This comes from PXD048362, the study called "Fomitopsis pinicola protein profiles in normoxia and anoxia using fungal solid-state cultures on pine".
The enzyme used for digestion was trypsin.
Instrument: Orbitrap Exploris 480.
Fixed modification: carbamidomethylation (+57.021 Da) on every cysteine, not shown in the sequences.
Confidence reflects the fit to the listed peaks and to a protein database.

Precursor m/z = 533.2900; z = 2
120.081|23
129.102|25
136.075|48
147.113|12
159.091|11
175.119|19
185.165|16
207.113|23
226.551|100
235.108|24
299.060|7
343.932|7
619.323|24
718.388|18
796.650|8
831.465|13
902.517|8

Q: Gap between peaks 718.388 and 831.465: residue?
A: Taking the difference yields 113.077, in agreement with leucine or isoleucine (L/I), residue mass 113.084.

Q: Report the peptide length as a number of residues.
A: Number of residues: 10.

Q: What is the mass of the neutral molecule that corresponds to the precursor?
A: Using (m/z − 1.00728) × 2, the mass is 1064.565 Da.

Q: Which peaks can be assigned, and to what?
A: 136.075 = Imm-Y, 129.102 = y1-H2O+, 619.323 = y6+, 235.108 = b2+, 207.113 = a2+, 718.388 = y7+, 831.465 = y8+, 147.113 = y1+, 159.091 = Imm-W, 902.517 = y9+

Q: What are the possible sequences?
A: YAIVWGASAK
P(correct): 99%
Close rivals: nothing close

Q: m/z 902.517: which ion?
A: The peak at m/z 902.517 belongs to y9+, i.e. the last 9 residues (AIVWGASAK), charge 1+.

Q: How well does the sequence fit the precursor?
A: From the calculated m/z, 533.2900, an error of 0.0 ppm follows.

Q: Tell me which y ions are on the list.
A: y1, y6, y7, y8 and y9.